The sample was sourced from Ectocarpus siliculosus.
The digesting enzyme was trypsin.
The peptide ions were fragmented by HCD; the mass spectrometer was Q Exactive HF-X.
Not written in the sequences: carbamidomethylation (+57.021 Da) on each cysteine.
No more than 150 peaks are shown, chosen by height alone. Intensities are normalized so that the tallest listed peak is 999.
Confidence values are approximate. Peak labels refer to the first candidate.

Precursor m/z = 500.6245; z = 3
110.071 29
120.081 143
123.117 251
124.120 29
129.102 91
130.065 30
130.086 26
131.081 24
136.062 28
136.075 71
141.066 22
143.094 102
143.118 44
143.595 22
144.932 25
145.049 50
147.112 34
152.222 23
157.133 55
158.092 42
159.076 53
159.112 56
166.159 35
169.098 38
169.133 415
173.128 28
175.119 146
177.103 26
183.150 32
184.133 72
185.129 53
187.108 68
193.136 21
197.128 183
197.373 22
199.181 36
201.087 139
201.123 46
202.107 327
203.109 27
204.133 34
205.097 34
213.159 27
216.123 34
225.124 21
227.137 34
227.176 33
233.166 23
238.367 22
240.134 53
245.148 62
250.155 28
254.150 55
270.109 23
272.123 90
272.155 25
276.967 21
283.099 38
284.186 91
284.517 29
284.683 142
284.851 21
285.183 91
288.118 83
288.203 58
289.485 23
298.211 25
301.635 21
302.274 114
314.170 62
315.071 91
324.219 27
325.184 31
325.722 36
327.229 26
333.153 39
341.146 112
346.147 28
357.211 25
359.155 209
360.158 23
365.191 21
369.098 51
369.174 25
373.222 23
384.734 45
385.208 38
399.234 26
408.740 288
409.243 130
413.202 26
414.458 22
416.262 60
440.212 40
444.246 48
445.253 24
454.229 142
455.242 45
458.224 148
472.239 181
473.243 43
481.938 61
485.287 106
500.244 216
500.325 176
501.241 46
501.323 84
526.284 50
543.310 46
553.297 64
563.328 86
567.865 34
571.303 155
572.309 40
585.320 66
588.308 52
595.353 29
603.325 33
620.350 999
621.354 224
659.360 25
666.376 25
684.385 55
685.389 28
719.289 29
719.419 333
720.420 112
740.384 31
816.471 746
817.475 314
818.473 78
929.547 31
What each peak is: 175.119 y1, 288.203 y2, 416.262 y3, 563.328 y4, 620.350 y5, 719.419 y6, 816.471 y7, 408.740 y7²⁺, 929.547 y8, 187.108 b2, 458.224 b5, 571.303 b6, 684.385 b7, 158.092 y1-NH3, 399.234 y3-NH3, 603.325 y5-NH3, 169.098 b2-H2O, 240.134 b3-H2O, 369.174 b4-H2O, 440.212 b5-H2O, 553.297 b6-H2O, 666.376 b7-H2O, 159.112 a2, 543.310 a6, 131.081 int. SA-CO, 141.066 int. SA-H2O, 157.133 int. AL-CO, 159.076 int. SA, 169.133 int. PV-CO, 177.103 int. GF-CO, 185.129 int. AL, 197.128 int. PV, 199.181 int. LL-CO, 201.087 int. AE, 205.097 int. GF, 227.176 int. LL, 254.150 int. PVG, 270.109 int. SAE-H2O, 272.123 int. AEA, 288.118 int. SAE, 298.211 int. ALL, 314.170 int. EAL, 333.153 int. GFQ, 359.155 int. SAEA, 385.208 int. AEAL, 120.081 imm(F), 360.158 int. SAEA+i, 409.243 y7²⁺+i, 572.309 b6+i, 621.354 y5+i, 685.389 b7+i, 720.420 y6+i, 817.475 y7+i, 818.473 y7+2i
Call: VSAEALLPVGFQLR - high
Formula: C69H114N18O19
Monoisotopic mass: 1498.8508 Da
Error: +0.6 ppm
Cleavages seen: 10 of 13
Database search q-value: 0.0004
Protein match: Large ribosomal subunit protein uL3m (Rpl3, D8LR42)
Position in protein: 200-213
Taxon: Ectocarpus siliculosus
Residues the ladder does not order: V1-S2, A3-A5